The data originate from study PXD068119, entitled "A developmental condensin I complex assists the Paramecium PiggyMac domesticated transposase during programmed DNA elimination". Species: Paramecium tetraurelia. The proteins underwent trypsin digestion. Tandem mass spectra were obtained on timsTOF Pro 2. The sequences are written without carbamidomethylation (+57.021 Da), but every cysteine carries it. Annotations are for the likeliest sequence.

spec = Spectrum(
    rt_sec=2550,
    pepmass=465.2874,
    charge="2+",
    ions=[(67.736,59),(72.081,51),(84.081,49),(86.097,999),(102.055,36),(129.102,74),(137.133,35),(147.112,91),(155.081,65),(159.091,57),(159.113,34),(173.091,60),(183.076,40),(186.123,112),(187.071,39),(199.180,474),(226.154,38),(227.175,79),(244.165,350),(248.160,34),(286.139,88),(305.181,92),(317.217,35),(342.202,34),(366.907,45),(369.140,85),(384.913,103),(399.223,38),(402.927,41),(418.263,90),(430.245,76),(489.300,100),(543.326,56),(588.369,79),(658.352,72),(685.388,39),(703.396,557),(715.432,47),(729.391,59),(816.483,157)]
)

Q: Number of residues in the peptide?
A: Number of residues: 9.

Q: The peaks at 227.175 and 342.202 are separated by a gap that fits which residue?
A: Delta = 115.027; match: aspartate (D) (residue mass 115.027).

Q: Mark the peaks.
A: 72.081 [Imm-V]; 84.081 [Imm-K-NH3]; 86.097 [Imm-L/I]; 129.102 [y1-H2O+]; 147.112 [y1+]; 199.180 [a2+]; 227.175 [b2+]; 248.160 [y2+]; 286.139 [int(DVA)]; 305.181 [y3+]; 342.202 [b3+]; 399.223 [int(IDVA)]; 418.263 [y4+]; 489.300 [y5+]; 588.369 [y6+]; 685.388 [y7-H2O+]; 703.396 [y7+]; 816.483 [y8+]

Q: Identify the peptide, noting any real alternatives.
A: IIDVALGTK - high
Looks chimeric with: EAADLWPK (2+), giving 244.165 [y2+]; 430.245 [y3+]; 543.326 [y4+]; 658.352 [y5+]; 729.391 [y6+]